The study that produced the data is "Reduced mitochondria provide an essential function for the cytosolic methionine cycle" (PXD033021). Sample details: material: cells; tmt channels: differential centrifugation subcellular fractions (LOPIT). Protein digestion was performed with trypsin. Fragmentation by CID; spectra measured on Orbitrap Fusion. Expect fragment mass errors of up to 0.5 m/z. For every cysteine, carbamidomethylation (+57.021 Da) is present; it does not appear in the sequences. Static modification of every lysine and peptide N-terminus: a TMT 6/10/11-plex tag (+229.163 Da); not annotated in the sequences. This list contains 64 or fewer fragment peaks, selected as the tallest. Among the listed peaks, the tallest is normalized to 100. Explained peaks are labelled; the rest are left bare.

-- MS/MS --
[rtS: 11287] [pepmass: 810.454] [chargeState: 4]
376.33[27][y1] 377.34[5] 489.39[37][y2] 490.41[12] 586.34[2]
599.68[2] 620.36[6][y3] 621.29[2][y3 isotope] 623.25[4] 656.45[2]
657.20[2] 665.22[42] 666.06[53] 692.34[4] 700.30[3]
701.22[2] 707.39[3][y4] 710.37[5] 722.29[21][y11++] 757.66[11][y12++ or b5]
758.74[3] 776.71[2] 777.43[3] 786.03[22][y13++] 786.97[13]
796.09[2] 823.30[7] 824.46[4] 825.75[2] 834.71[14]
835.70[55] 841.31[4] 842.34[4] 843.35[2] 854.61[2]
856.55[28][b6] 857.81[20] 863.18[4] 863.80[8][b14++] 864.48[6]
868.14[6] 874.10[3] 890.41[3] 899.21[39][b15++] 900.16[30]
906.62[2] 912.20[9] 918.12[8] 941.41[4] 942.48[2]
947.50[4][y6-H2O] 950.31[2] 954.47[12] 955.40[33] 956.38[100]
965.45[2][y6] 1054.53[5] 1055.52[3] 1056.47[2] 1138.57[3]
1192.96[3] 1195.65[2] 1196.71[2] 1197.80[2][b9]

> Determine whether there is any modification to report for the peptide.
None.

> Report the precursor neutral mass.
Computed: 3237.787 Da. Method: (m/z − 1.00728) × 4.

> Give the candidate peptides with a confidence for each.
FIGPLVPMLDENLGALPPAVEESMLK (99%)

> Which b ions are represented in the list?
b6, b9, b14 and b15.